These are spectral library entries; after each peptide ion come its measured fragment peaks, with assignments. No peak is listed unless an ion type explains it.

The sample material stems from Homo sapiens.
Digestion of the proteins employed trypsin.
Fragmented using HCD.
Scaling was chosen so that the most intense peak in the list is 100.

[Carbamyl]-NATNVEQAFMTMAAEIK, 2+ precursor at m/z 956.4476
104.05: 19 Imm-M
147.11: 25 y1
158.06: 41 b1
214.12: 22 internal NV
216.10: 15 internal TN
229.09: 67 b2
260.20: 26 y2
312.13: 29 b3-H2O
330.14: 35 b3
343.16: 16 internal NVE
389.24: 16 y3
426.17: 43 b4-H2O
444.18: 36 b4
460.28: 24 y4
531.31: 27 y5
543.25: 82 b5
662.36: 23 y6
763.40: 30 y7
871.39: 33 b8
894.44: 35 y8
1041.51: 54 y9
1112.55: 57 y10
1240.61: 46 y11
1369.65: 100 y12
1468.72: 31 y13
1582.76: 25 y14
How sure: 0.99

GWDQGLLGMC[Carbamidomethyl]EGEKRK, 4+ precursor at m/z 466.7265
129.10: 12 y1-H2O
133.04: 15 Imm-C(cam)
147.11: 10 y1
159.09: 28 Imm-W
216.11: 19 a2
244.09: 10 internal DQ
244.11: 19 b2
301.11: 16 internal DQG
303.21: 11 y2
431.31: 15 y3
453.73: 43 y7++
519.25: 25 y8++
544.21: 18 b5
547.76: 100 y9++
604.30: 38 y10++
617.37: 45 y5
657.30: 9 b6
746.41: 28 y6
906.45: 46 y7
1094.51: 13 y9
How sure: 0.99